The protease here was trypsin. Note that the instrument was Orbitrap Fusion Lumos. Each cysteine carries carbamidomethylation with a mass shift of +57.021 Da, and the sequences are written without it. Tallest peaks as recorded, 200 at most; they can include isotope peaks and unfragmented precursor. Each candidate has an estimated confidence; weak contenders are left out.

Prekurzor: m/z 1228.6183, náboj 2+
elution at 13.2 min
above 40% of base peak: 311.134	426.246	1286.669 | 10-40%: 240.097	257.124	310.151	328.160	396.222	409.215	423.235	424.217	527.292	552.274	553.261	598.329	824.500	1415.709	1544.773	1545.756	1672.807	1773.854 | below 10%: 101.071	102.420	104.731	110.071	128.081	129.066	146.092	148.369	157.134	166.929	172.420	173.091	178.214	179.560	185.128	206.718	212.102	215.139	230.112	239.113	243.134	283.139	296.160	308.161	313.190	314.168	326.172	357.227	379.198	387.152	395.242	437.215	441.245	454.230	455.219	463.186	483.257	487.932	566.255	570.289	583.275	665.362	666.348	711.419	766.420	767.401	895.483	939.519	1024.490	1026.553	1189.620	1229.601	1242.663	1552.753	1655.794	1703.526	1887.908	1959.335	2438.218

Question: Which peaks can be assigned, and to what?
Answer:
mz,ion
101.071,a1
157.134,int(AI-28)
173.091,int(AT)
185.128,int(AI)
212.102,int(TQ-18)
215.139,int(LT)
230.112,int(TQ)
239.113,b2-18
240.097,b2-17
243.134,int(IE)
257.124,b2
296.160,int(AIE-18)
310.151,b3-18
311.134,b3-17
314.168,int(AIE)
328.160,b3
387.152,int(QEE)
409.215,y4-17
423.235,b4-18
424.217,b4-17
426.246,y4
441.245,b4
527.292,y5
552.274,b5-18
553.261,b5-17
570.289,b5
598.329,y6
665.362,b6-18
666.348,b6-17
711.419,y7
767.401,b7-17
824.500,y8
939.519,y9
1024.490,b9-17
1026.553,y10
1189.620,y11
1286.669,y12
1415.709,y13
1544.773,y14
1655.794,y15-17
1672.807,y15
1773.854,y16

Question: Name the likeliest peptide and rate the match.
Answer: QQAIELTQEEPYSDIIATPGPR (prob. 0.99)

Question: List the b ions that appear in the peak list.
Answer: b2, b3, b4 and b5.

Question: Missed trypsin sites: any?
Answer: Zero.